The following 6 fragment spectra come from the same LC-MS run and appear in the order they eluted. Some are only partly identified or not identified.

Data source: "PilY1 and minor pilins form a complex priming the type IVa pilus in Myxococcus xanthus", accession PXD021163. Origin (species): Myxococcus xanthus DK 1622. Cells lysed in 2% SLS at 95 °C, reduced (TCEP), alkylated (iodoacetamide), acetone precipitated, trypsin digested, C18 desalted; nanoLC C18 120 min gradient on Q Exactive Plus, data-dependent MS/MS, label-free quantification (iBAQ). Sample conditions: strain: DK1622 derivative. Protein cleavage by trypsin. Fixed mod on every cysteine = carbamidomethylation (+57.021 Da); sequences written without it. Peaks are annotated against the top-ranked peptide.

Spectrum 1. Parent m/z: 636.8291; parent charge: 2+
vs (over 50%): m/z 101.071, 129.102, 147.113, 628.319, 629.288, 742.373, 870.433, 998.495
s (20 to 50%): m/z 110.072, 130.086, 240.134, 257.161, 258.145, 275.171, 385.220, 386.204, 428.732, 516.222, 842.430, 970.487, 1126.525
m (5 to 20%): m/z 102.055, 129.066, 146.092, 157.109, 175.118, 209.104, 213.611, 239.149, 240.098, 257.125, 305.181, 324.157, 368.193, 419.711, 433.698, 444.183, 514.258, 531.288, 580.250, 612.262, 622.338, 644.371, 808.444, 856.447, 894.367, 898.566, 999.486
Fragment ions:
147.113  y1 +K
275.171  y2 +Q
612.262  b5
998.495  b9
1126.525  b10 +Q
129.102  y1-H2O
130.086  y1-NH3
257.161  y2-H2O
258.145  y2-NH3
644.371  y6-NH3
970.487  a9
628.319  prec-NH3²⁺
101.071  immonium Q
Call: DGYYISLSVQK
ID confidence: 0.25
Measured neutral mass: 1271.644 Da

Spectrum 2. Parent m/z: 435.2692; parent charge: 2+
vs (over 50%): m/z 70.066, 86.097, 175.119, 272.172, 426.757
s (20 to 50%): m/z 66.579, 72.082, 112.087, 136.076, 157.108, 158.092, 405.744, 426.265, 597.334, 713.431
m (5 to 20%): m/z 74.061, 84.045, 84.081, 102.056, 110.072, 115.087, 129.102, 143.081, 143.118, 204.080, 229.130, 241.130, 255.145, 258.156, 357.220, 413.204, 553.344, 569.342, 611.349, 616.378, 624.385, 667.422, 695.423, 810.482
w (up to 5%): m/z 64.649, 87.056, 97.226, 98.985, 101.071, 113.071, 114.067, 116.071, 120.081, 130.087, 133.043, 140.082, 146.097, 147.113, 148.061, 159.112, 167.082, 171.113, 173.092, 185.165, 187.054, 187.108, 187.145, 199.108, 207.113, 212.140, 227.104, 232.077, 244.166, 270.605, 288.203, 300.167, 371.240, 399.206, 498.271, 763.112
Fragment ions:
175.119  y1 +R
713.431  y7
357.220  y7²⁺
258.156  b2 +RT
371.240  b3 +L
624.385  b6 +GPV
695.423  b7 +A
157.108  y1-H2O
158.092  y1-NH3
229.130  y2-NH3
241.130  b2-NH3
667.422  a7
426.265  prec-H2O²⁺
426.757  prec-NH3²⁺
143.118  int LG-CO
171.113  int LG
70.066  immonium P
72.082  immonium V
74.061  immonium T
86.097  immonium L/I
112.087  immonium R-NH3
Call: RTLGPVAR
ID confidence: 0.40
Other contenders: RPSLVAAR [0.25]
The evidence is split between these peptides.
Measured neutral mass: 868.524 Da

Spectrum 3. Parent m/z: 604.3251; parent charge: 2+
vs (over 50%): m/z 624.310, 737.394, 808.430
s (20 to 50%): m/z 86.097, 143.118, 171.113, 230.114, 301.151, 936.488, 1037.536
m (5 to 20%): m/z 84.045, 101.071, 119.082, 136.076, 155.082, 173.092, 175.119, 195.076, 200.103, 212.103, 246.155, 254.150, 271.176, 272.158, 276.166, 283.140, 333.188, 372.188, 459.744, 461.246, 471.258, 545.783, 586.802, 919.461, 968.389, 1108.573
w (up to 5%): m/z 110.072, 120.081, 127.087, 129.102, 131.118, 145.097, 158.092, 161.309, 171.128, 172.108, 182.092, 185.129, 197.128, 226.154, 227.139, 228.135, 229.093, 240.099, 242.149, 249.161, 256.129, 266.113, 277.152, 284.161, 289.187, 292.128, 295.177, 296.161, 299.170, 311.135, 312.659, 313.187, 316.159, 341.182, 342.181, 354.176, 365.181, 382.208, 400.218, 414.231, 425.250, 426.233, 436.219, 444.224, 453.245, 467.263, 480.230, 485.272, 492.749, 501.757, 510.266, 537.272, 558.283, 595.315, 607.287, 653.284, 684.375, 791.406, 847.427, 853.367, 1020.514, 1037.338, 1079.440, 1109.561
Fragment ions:
175.119  y1 +R
246.155  y2 +A
333.188  y3 +S
461.246  y4 +Q
624.310  y5 +Y
312.659  y5²⁺
737.394  y6 +I
808.430  y7 +A
936.488  y8 +Q
1037.536  y9 +T
1108.573  y10 +A
171.113  b2 +VA
272.158  b3 +T
400.218  b4 +Q
471.258  b5 +A
158.092  y1-NH3
316.159  y3-NH3
444.224  y4-NH3
607.287  y5-NH3
791.406  y7-NH3
919.461  y8-NH3
459.744  y8-H2O²⁺
1020.514  y9-NH3
510.266  y9-H2O²⁺
545.783  y10-H2O²⁺
254.150  b3-H2O
382.208  b4-H2O
453.245  b5-H2O
143.118  a2
595.315  prec-H2O²⁺
145.097  int AT-CO
155.082  int AT-H2O
172.108  int QA-CO
173.092  int AT
185.129  int AI
200.103  int QA
212.103  int TQ-H2O
230.114  int TQ
249.161  int IY-CO
277.152  int IY
283.140  int ATQ-H2O
292.128  int YQ
301.151  int ATQ
313.187  int QAI
372.188  int ATQA
414.231  int TQAI
84.045  immonium Q-NH3
86.097  immonium L/I
101.071  immonium Q
136.076  immonium Y
Call: VATQAIYQSAR
ID confidence: 0.90
Measured neutral mass: 1206.636 Da
Stretches of unproven order: none

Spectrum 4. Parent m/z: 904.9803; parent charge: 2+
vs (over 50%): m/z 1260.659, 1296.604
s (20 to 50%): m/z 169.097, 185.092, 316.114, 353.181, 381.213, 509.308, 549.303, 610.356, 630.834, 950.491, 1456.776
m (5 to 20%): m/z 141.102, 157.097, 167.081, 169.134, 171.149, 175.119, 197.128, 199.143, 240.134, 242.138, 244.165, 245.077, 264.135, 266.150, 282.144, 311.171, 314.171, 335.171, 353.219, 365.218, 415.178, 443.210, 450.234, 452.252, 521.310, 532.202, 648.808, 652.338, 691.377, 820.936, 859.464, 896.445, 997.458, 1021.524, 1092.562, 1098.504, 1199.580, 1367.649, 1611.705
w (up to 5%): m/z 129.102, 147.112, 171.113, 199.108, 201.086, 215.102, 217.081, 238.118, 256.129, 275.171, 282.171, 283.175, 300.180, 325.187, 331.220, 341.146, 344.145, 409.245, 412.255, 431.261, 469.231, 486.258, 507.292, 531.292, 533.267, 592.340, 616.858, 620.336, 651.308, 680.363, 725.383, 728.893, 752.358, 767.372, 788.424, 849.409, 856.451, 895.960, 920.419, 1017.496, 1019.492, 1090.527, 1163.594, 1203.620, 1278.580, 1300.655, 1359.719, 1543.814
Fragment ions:
147.112  y1 +K
244.165  y2 +P
412.255  y4 +PA
509.308  y5 +P
610.356  y6 +T
725.383  y7 +D
950.491  y9 +PQ
1021.524  y10 +A
1092.562  y11 +A
1163.594  y12 +A
1260.659  y13 +P
630.834  y13²⁺
1359.719  y14 +V
680.363  y14²⁺
1456.776  y15 +P
728.893  y15²⁺
1543.814  y16 +S
820.936  y17²⁺ +P
856.451  y18²⁺ +A
169.097  b2 +PA
266.150  b3 +P
353.181  b4 +S
450.234  b5 +P
549.303  b6 +V
788.424  b9 +PAA
859.464  b10 +A
1300.655  b14
129.102  y1-H2O
592.340  y6-H2O
335.171  b4-H2O
531.292  b6-H2O
141.102  a2
325.187  a4
521.310  a6
157.097  int PS-CO
167.081  int PS-H2O
169.134  int PV-CO
171.113  int TP-CO
185.092  int PS
197.128  int PV
199.108  int TP
217.081  int DT
238.118  int APS-H2O
240.134  int PAA
256.129  int APS
264.135  int PSP-H2O
282.144  int PSP
311.171  int PAAA
341.146  int PQD
365.218  int PVPA
381.213  int PSPV
507.292  int PVPAAA
Call: PAPSPVPAAAPQDTPPAPK
ID confidence: 0.90
Measured neutral mass: 1807.946 Da
Stretches of unproven order: P11-Q12, P16-A17
Apparently also in the isolation window: VVDEAPTTTEDYSGGLR (2+), giving y1 175.119, b2 199.143, b3 314.171, b4 443.210, y6 652.338, y7 767.372, y9 997.458, y10 1098.504, y12 1296.604, y13 1367.649, y15 1611.705

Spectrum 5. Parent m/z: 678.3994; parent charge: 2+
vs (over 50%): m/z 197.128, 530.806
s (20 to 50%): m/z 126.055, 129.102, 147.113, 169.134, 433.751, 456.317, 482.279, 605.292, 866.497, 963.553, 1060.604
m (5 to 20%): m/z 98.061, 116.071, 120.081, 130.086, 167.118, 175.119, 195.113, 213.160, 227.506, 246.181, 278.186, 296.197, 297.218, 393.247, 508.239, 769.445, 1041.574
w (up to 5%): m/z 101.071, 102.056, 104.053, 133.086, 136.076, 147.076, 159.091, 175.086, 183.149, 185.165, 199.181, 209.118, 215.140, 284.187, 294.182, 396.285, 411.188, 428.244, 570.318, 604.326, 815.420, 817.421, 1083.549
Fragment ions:
147.113  y1 +K
246.181  y2 +V
428.244  b4
129.102  y1-H2O
130.086  y1-NH3
101.071  immonium Q
102.056  immonium E
Call: KVAEVLVDQQVK
ID confidence: 0.30
Measured neutral mass: 1354.784 Da

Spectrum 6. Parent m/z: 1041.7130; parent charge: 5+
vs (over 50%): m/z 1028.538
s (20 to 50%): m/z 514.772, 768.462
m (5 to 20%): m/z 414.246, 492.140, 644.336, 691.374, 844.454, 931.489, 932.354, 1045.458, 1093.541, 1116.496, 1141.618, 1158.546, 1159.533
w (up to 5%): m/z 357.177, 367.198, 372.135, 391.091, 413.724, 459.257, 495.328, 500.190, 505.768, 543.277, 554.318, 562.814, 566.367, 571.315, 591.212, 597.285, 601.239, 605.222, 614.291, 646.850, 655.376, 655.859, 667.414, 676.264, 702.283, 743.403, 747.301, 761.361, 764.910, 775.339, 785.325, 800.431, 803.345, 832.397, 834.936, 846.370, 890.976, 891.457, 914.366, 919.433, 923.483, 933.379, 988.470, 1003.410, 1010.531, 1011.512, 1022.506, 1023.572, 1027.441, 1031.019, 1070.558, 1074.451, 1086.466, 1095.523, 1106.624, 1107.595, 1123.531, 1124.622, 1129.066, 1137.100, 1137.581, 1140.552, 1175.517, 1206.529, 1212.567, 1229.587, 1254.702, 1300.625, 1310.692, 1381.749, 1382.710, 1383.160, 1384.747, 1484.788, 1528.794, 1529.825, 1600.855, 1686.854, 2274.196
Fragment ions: no ion series assigned
Call: unidentified
Measured neutral mass: 5203.529 Da